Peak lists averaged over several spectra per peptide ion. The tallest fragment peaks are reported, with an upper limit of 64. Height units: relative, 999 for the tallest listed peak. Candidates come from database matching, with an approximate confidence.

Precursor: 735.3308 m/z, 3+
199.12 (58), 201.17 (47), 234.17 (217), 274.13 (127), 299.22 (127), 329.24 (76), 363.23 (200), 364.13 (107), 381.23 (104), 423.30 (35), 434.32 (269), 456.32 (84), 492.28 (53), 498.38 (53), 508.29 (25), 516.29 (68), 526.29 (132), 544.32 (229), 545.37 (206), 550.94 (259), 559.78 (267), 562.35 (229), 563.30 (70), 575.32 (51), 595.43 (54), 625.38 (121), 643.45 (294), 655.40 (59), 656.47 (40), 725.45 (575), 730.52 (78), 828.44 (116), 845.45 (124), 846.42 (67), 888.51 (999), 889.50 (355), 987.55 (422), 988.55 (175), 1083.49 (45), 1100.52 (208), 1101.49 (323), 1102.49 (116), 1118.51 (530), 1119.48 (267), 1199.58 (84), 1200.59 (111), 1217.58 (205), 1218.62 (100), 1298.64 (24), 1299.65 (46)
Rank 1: QDHYVSDTGDVVYYQAESK - confident, 99%
Chemical formula: C96H138N24O36
Theoretical neutral mass: 2202.9706 Da
Share of listed intensity explained: 78%
Order not shown by the fragments: Q1-H3, Y4-V5, T8-D10, S18-K19
Interpreted peaks:
199.12 58 unknown
201.17 47 unknown
234.17 217 y_2
274.13 127 unknown
299.22 127 unknown
329.24 76 unknown
363.23 200 y_3
364.13 107 unknown
381.23 104 b_3
423.30 35 b_7++
434.32 269 y_4
456.32 84 unknown
492.28 53 unknown
498.38 53 unknown
508.29 25 unknown
516.29 68 a_4
526.29 132 b_4-H2O
544.32 229 unknown
545.37 206 unknown
550.94 259 b_10-H2O++
559.78 267 b_10++
562.35 229 y_5
563.30 70 y_5 M+1
575.32 51 unknown
595.43 54 unknown
625.38 121 b_5-H2O
643.45 294 b_5
655.40 59 unknown
656.47 40 unknown
725.45 575 y_6
730.52 78 b_6
828.44 116 b_7-NH3
845.45 124 b_7
846.42 67 b_7 M+1
888.51 999 y_7
889.50 355 y_7 M+1
987.55 422 y_8
988.55 175 y_8 M+1
1083.49 45 unknown
1100.52 208 b_10-H2O
1101.49 323 unknown
1102.49 116 unknown
1118.51 530 b_10
1119.48 267 b_10 M+1
1199.58 84 b_11-H2O
1200.59 111 b_11-NH3
1217.58 205 b_11
1218.62 100 b_11 M+1
1298.64 24 b_12-H2O
1299.65 46 b_12-NH3

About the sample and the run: Source organism: Zea mays. Ion dissociation was performed by HCD. Fragments were measured at unit resolution, so match them within 0.5 m/z.